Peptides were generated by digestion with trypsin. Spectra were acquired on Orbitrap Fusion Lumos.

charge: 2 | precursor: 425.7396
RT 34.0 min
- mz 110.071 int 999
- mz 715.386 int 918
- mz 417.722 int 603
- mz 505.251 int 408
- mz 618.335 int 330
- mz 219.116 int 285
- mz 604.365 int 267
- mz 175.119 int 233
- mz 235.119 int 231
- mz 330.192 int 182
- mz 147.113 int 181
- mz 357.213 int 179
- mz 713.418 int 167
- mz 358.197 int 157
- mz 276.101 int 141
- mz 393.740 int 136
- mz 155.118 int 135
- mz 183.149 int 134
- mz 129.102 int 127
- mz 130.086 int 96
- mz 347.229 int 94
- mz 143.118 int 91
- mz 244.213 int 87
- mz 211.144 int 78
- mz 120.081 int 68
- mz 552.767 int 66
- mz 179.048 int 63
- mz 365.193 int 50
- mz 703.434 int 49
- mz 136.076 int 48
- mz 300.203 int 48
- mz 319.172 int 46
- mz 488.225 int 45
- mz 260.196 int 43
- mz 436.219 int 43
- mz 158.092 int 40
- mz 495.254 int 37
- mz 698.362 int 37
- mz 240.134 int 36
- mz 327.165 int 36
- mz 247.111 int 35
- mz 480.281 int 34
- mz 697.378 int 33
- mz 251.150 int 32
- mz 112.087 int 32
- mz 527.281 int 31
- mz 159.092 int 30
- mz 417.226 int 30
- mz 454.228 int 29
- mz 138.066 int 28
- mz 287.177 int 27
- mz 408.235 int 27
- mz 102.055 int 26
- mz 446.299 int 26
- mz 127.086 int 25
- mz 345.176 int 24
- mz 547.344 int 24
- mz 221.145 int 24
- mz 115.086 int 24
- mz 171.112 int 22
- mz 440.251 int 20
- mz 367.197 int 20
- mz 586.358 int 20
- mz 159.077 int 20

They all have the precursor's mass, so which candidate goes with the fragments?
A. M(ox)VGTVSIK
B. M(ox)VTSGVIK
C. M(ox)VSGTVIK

A; M(ox)VGTVSIK.

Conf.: confident
Annotation: {"y1 +K": 147.113, "y2 +I": 260.196, "y3 +S": 347.229, "y4 +V": 446.299, "y5 +T": 547.344, "y6 +G": 604.365, "y7 +V": 703.434, "b2 +M(ox)V": 247.111, "y1-H2O": 129.102, "y1-NH3": 130.086, "y6-H2O": 586.358, "b3-CH4SO": 240.134, "b5-CH4SO": 440.251, "b6-CH4SO": 527.281, "a2": 219.116, "prec-CH4SO^2": 393.740, "prec-NH3^2": 417.226}
Likely co-fragmented peptide: HPLWGSR [z=2] - y1 175.119, b2 235.119, y3 319.172, y4 505.251, y5 618.335, y6 715.386